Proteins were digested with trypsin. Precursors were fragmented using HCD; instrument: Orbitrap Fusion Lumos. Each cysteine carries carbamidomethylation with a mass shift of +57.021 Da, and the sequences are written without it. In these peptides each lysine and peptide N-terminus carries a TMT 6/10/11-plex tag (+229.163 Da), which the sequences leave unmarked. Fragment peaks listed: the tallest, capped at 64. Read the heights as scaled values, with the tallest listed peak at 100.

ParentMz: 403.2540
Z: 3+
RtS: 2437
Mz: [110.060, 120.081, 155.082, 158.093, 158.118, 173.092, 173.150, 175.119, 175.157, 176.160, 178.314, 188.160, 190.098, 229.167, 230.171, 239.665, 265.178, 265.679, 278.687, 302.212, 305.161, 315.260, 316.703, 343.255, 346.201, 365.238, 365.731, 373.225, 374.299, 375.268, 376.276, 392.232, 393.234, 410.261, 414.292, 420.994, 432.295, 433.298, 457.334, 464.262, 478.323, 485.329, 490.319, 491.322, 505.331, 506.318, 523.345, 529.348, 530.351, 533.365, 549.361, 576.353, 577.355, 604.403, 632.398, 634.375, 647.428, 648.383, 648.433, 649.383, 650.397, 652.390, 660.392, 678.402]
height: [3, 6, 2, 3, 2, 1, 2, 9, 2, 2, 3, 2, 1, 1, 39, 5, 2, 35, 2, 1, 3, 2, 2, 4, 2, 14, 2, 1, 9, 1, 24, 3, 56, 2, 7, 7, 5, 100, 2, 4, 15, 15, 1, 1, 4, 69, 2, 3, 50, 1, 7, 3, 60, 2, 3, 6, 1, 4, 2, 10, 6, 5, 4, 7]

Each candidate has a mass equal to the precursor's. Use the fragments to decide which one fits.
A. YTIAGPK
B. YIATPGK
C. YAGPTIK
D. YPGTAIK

YIATPGK (B). The counts of b and y ions that match are 5 for A, 8 for B, 3 for C and 2 for D.

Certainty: 99%
Ion assignments: 376.28 [y1] | 433.30 [y2] | 530.35 [y3] | 265.68 [y3++] | 393.23 [b1] | 506.32 [b2] | 577.36 [b3] | 678.40 [b4] | 660.39 [b4-H2O] | 365.24 [a1] | 478.32 [a2] | 549.36 [a3] | 155.08 [int(PG)] | 173.09 [int(AT)] | 230.17 [intact tag]